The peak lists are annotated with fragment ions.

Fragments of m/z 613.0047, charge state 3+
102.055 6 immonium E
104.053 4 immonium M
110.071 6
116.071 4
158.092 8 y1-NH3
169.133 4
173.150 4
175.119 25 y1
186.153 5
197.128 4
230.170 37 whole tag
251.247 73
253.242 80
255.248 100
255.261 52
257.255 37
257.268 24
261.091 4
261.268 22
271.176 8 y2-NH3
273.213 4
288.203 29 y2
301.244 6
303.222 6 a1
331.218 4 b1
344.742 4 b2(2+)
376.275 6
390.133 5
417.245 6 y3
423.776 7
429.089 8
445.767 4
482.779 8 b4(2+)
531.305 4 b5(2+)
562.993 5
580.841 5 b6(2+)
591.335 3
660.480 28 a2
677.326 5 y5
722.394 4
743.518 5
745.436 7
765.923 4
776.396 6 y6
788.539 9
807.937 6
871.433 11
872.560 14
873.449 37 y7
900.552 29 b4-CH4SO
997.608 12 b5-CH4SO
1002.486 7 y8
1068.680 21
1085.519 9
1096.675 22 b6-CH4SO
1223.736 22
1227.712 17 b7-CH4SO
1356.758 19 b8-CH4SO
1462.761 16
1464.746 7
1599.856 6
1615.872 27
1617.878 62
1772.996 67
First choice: [TMT6plex]-TK[TMT6plex]M[Oxidation]EPVMEELR
Estimated probability: 99%
Modified residues: a TMT 6/10/11-plex tag on the N-terminus, a TMT 6/10/11-plex tag on K2 and oxidation on M3; Chemical formula: C73[13C]8H139N17[15N]2O24S2; Calculated monoisotopic mass: 1835.9891 Da; Share of listed intensity explained: 31%; Backbone bonds with an ion: 9 of 10; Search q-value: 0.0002

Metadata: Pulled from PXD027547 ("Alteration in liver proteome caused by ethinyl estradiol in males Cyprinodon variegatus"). Derived from Cyprinodon variegatus. Sample conditions: run type: fraction series; material: liver; sex: male; TMT mix: 5 ethinyl estradiol 100 ng/L pools and 5 solvent control (DMSO) pools; time: 7 days exposure. Digestion protease: trypsin. The experiment used LTQ Orbitrap Elite as its mass spectrometer.